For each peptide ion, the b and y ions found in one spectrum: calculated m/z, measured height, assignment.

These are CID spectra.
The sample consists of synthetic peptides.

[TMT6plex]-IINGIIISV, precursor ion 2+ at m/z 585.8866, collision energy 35
    853.571(100) (b6)
    966.655(67) (b7)
    740.487(28) (b5)
    318.202(25) (y3)
    205.118(22) (y2)
    431.286(14) (y4)
    570.381(8) (b3)
    456.338(6) (b2)
    343.254(3) (b1)

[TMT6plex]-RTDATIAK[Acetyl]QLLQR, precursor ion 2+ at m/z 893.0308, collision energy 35
    1183.716(100) (y10)
    602.346(85) (b3)
    805.975(34) (b12(2+))
    741.946(20) (b11(2+))
    1399.790(19) (y12)
    1610.943(19) (b12)
    685.404(17) (b10(2+))
    628.862(16) (b9(2+))
    386.271(10) (b1)
    827.510(10) (y6)
    1112.679(10) (y9)
    1128.657(10) (b8)
    564.832(9) (b8(2+))
    898.547(9) (y7)
    529.346(8) (y4)
    958.552(8) (b7)
    1298.743(8) (y11)
    1011.631(7) (y8)
    1369.800(7) (b10)
    657.404(6) (y5)
    487.319(5) (b2)
    673.383(5) (b4)
    774.431(5) (b5)
    1256.716(5) (b9)
    1482.884(4) (b11)
    506.319(3) (y8(2+))
    592.362(3) (y10(2+))
    414.259(2) (y6(2+))
    416.262(2) (y3)
    444.261(2) (b6(2+))
    700.399(2) (y12(2+))
    303.178(1) (y2)
    887.515(1) (b6)

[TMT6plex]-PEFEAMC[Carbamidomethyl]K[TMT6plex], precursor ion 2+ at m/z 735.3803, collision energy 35
    456.266(100) (b2)
    1014.495(99) (y6)
    536.306(60) (y2)
    603.334(60) (b3)
    667.347(55) (y3)
    867.427(55) (y5)
    803.414(54) (b5)
    934.454(41) (b6)
    376.276(28) (y1)
    738.384(21) (y4)
    1094.485(19) (b7)
    1143.538(13) (y7)